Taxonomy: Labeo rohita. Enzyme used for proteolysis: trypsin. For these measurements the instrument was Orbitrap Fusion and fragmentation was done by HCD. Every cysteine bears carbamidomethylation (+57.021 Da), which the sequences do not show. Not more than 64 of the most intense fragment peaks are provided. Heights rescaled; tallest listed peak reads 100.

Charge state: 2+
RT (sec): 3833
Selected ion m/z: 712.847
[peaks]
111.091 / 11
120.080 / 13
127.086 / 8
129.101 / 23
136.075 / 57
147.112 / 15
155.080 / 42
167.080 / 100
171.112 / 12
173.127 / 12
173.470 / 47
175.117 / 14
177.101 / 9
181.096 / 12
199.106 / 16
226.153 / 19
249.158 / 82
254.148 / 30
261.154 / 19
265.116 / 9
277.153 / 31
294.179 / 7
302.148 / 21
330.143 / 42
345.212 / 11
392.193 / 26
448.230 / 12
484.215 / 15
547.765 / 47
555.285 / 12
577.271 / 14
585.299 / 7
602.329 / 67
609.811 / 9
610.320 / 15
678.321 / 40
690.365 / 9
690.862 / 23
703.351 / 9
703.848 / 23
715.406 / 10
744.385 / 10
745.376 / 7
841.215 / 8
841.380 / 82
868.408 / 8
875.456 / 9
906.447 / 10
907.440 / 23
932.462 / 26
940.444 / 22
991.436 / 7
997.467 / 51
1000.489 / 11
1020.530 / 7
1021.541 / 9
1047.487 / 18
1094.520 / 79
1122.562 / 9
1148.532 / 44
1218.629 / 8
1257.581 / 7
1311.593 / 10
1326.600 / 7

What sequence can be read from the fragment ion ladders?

The 2+ precursor ion, m/z 712.847, has neutral mass 1423.679 Da.

y ladder as read from the C-terminus, with water plus a proton (19.018) as the base:
y1 147.112: +128.094 = K
y2 261.154: +114.042 = N
y3 392.193: +131.039 = M
y5 602.329: +210.136 = perhaps L/I + P (order unknown)
y6 715.406: +113.077 = L/I
y8 932.462: +217.056 = perhaps C(+57.02) + G (order unknown)
y9 1047.487: +115.025 = D
y10 1148.532: +101.045 = T
y11 1311.593: +163.061 = Y
Taking the last y ion from MH+ leaves 113.09 = L/I

Result: LYTD{217.056}L{210.136}MNK, incomplete where a mass is shown. Leu and Ile weigh the same, so both are written L.

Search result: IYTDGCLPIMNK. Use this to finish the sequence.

217.056 = GC[Carbamidomethyl] (calculated 217.052)
210.136 = PI (calculated 210.137)
Total: 1423.684 Da calculated, 1423.679 Da from the precursor.

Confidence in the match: 0.99
Identified fragments:
  147.112 y1
  261.154 y2
  392.193 y3
  602.329 y5
  715.406 y6
  932.462 y8
  1047.487 y9
  1148.532 y10
  1311.593 y11
  277.153 b2
  129.101 y1-H2O
  585.299 y5-NH3
  249.158 a2
  136.075 immonium Y